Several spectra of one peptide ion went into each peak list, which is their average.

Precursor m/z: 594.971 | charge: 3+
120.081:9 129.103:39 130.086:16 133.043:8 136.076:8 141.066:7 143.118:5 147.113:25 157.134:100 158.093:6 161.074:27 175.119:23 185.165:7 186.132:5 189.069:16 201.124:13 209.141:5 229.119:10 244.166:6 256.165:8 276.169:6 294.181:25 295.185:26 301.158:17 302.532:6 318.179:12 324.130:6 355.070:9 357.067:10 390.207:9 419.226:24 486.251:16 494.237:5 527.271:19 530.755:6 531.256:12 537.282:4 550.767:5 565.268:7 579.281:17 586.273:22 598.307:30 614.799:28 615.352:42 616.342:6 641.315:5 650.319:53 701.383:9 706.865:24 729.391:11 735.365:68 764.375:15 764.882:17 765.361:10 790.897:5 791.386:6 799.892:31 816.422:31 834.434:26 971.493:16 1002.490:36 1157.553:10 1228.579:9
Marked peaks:
m/z 175.119: y1
m/z 276.169: y2
m/z 390.207: y3
m/z 527.271: y4
m/z 598.307: y5
m/z 735.365: y6
m/z 834.434: y7
m/z 971.493: y8
m/z 486.251: y8²⁺
m/z 550.767: y9²⁺
m/z 1157.553: y10
m/z 579.281: y10²⁺
m/z 614.799: y11²⁺
m/z 650.319: y12²⁺
m/z 706.865: y13²⁺
m/z 764.375: y14²⁺
m/z 799.892: y15²⁺
m/z 256.165: b3
m/z 158.093: y1-NH3
m/z 816.422: y7-H2O
m/z 641.315: y12-H2O²⁺
m/z 790.897: y15-H2O²⁺
m/z 791.386: y15-NH3²⁺
m/z 157.134: a2
m/z 201.124: DI-CO internal
m/z 229.119: DI internal
m/z 324.130: GEH internal
m/z 764.882: y14²⁺ iso1
Peptide call: ALADIAAGEHVHAHNTR - 0.99
Formula: C75H119N27O24
Theoretical neutral mass: 1781.8921 Da
Intensity explained: 55%

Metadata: Source organism: Escherichia coli. Ion dissociation was performed by HCD.